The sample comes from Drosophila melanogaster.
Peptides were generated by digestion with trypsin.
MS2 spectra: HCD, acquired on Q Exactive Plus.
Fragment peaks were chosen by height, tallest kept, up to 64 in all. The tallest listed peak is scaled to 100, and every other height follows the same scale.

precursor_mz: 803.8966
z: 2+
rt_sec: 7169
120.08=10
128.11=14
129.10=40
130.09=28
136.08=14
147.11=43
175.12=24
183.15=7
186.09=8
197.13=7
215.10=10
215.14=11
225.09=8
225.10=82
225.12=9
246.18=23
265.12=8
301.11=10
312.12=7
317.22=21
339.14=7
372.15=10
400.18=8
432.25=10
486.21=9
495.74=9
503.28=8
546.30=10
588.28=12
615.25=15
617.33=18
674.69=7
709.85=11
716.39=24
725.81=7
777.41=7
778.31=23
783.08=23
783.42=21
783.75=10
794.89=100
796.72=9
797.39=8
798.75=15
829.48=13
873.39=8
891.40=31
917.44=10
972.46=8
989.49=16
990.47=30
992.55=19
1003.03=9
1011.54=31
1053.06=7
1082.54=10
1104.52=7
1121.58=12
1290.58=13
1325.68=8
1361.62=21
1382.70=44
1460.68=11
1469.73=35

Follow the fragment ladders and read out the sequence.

At charge 2+, a precursor m/z of 803.8966 gives a neutral mass of 1605.779 Da.

Take water plus a proton (19.018) as the start and read the y series from the C-terminus:
y1 147.11: +128.09 = K
y2 246.18: +99.07 = V
y3 317.22: +71.04 = A
y4 432.25: +115.03 = D
y5 503.28: +71.03 = A
y6 617.33: +114.05 = N
y7 716.39: +99.06 = V
y8 829.48: +113.09 = L/I
y9 992.55: +163.07 = Y
y10 1121.58: +129.03 = E
y12 1325.68: +204.10 = a gap that fits F + G (order open)
y13 1382.70: +57.02 = G
y14 1469.73: +87.03 = S
Going from the last y ion to the whole peptide (MH+): 137.06 = H

b series, read from the N-terminus, starting from a proton (1.007):
b2 225.10: +224.09 = a gap that fits H + S (order open)
b(n) 339.14: +114.04 = a gap consistent with N, or G + G
b(n) 486.21: +147.07 = F
b(n) 615.25: +129.04 = E
b(n) 778.31: +163.06 = Y
b(n) 891.40: +113.09 = L/I
b(n) 990.47: +99.07 = V
b(n) 1104.52: +114.05 = N
b(n) 1290.58: +186.06 = a gap that fits W, or A + D, or E + G (order open)
b(n) 1361.62: +71.04 = A
b(n) 1460.68: +99.06 = V
Mass difference, last b ion to MH+ minus H2O: 128.10 = K

Across the two ladders, b 339.14 to the complement of y 1325.68: 57.03 = G

The peptide in the match is HSGGFEYIVNADAVK, at 1605.779 Da by calculation. The ladders do not distinguish L from I.

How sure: near certain, 99%
Peak annotations:
* 120.08 = immonium F
* 129.10 = y1-H2O
* 130.09 = y1-NH3
* 136.08 = immonium Y
* 147.11 = y1
* 186.09 = internal NA
* 225.10 = b2
* 246.18 = y2
* 301.11 = internal NAD
* 317.22 = y3
* 339.14 = b4
* 372.15 = internal NADA
* 400.18 = internal VNAD
* 432.25 = y4
* 486.21 = b5
* 495.74 = b9²⁺
* 503.28 = y5
* 588.28 = b11²⁺
* 615.25 = b6
* 617.33 = y6
* 716.39 = y7
* 778.31 = b7
* 794.89 = parent-H2O²⁺
* 829.48 = y8
* 873.39 = b8-H2O
* 891.40 = b8
* 972.46 = b9-H2O
* 990.47 = b9
* 992.55 = y9
* 1104.52 = b10
* 1121.58 = y10
* 1290.58 = b12
* 1325.68 = y12
* 1361.62 = b13
* 1382.70 = y13
* 1460.68 = b14
* 1469.73 = y14